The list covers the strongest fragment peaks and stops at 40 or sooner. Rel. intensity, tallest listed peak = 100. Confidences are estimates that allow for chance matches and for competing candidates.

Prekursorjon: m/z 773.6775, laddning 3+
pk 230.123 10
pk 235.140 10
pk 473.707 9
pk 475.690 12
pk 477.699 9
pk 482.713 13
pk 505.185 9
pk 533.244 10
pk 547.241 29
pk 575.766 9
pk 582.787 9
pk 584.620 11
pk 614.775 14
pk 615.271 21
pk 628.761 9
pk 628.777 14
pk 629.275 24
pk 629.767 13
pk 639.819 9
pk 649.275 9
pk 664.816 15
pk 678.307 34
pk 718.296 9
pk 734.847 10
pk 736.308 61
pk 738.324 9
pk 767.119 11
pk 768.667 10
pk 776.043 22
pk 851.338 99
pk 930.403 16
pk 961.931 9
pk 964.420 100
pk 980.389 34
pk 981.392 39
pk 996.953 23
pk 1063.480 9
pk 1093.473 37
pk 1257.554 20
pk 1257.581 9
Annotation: 473.707 y8-H2O++, 482.713 y8++, 547.241 b9++, 628.777 b10++, 649.275 y5+, 678.307 b11++, 718.296 y6-H2O+, 734.847 b12++, 736.308 y6+, 851.338 y7+, 964.420 y8+, 980.389 b8+, 981.392 b8+ 13C, 996.953 y17++, 1063.480 y9+, 1093.473 b9+
Call: YYAEC(cam)HGVIYVIDSTDEER, highly likely, 90%
Formula: C101H147N25O36S | Calculated mass: 2318.0161 Da | Error: -2.4 ppm | Matched intensity: 64% | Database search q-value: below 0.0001 | Protein's organism: Homo sapiens

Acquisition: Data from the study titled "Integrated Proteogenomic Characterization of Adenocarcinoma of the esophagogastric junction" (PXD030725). Taxonomy: Homo sapiens. The sample: material: esophagogastric junction tissue. Digested with trypsin. Spectra were acquired on autoflex.